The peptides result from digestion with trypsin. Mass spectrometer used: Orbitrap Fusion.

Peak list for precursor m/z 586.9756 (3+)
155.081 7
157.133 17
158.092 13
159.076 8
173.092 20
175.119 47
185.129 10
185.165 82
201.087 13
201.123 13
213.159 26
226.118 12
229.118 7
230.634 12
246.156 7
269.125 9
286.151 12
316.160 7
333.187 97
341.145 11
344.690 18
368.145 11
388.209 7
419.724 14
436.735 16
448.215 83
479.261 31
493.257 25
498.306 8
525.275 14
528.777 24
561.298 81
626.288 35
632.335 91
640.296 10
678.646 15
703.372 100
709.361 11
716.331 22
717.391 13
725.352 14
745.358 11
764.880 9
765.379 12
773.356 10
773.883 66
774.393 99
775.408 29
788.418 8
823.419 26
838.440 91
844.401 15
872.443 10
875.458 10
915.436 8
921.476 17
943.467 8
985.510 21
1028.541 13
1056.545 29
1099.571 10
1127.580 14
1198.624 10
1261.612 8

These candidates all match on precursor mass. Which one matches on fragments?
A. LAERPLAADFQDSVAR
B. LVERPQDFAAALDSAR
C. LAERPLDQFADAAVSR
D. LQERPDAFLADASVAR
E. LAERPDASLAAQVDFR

Answer: B, LVERPQDFAAALDSAR. Looking at matched b and y ions, we get 4 for A, 22 for B, 3 for C, 3 for D and 3 for E.

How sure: high, 99%
Ion assignments: int(AL-CO) (157.13), y1-NH3 (158.09), int(SA) (159.08), y1 (175.12), int(AL) (185.13), a2 (185.17), int(VE-CO) (201.12), b2 (213.16), int(PQ) (226.12), int(VE) (229.12), y2 (246.16), int(ER) (286.15), y3-NH3 (316.16), y3 (333.19), int(PQD) (341.15), b7++ (419.72), y4 (448.22), b8++ (493.26), b4 (498.31), b9++ (528.78), y5 (561.30), y6 (632.34), y7 (703.37), y13++ (709.36), y14-H2O++ (764.88), y14-H2O++ M+1 (765.38), y14++ (773.88), y15++ (823.42), b7 (838.44), y9 (921.48), b8 (985.51), b9 (1056.55), b10 (1127.58), b11 (1198.62), y12 (1261.61)